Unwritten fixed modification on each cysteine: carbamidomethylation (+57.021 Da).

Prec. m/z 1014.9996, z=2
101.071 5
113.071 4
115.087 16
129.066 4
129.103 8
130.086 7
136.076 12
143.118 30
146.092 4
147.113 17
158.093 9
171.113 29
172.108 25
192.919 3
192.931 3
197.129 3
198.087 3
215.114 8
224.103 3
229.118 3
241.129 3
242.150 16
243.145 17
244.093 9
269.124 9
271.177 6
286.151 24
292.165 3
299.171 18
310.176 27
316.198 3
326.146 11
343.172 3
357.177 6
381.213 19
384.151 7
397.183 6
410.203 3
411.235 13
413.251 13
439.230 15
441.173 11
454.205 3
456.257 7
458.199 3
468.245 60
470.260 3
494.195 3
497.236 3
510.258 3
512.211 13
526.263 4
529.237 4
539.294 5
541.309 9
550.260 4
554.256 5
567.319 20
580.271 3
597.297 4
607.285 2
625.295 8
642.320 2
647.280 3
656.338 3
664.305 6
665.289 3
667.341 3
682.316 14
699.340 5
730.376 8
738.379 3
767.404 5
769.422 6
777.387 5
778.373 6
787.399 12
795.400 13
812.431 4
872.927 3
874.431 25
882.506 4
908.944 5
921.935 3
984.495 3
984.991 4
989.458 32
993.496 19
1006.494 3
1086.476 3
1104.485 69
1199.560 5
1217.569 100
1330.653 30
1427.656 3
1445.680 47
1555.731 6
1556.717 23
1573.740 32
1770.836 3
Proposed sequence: GIAGR[Deamidated]QDILDDSGYVSAYK - very high
PTMs: citrullination on R5; Calculated monoisotopic mass: 2027.9800 Da; Explained intensity: 71%; Protein: Tubulin polymerization-promoting protein family member 3 (TPPP3, Q9BW30); Organism: Homo sapiens; Order not fixed by the main ion series: G1-I2
Annotated peaks: {"1217.569": "y11", "1104.485": "y10", "468.245": "y4", "1445.680": "y13", "1573.740": "y14", "989.458": "y9", "143.118": "a2", "1330.653": "y12", "171.113": "b2", "310.176": "y2", "874.431": "y8", "286.151": "internal R[Deamidated]Q", "1556.717": "y14-NH3", "567.319": "y5", "381.213": "y3", "299.171": "b4", "147.113": "y1", "242.150": "b3", "439.230": "b5-NH3", "682.316": "b7-NH3", "795.400": "b8-NH3", "787.399": "y7", "136.076": "imm Y", "244.093": "internal QD", "215.114": "internal GR[Deamidated]", "129.103": "y1-H2O", "730.376": "y6", "130.086": "y1-NH3", "456.257": "b5", "1555.731": "y14-H2O", "778.373": "y14-H2O++", "271.177": "a4", "357.177": "internal QDI", "699.340": "b7", "101.071": "imm Q", "1199.560": "y11-H2O", "812.431": "b8", "129.066": "internal AG", "470.260": "internal QDIL", "1006.494": "precursor-NH3++", "458.199": "internal GR[Deamidated]QD", "292.165": "y2-H2O", "1086.476": "y10-H2O", "229.118": "internal DI", "343.172": "internal GR[Deamidated]Q"}

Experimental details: Material from Homo sapiens was analysed. Experimental condition: material: saliva; clinical group: healthy; fraction: 4. Protein cleavage by trypsin. The technique used to fragment the peptides was HCD.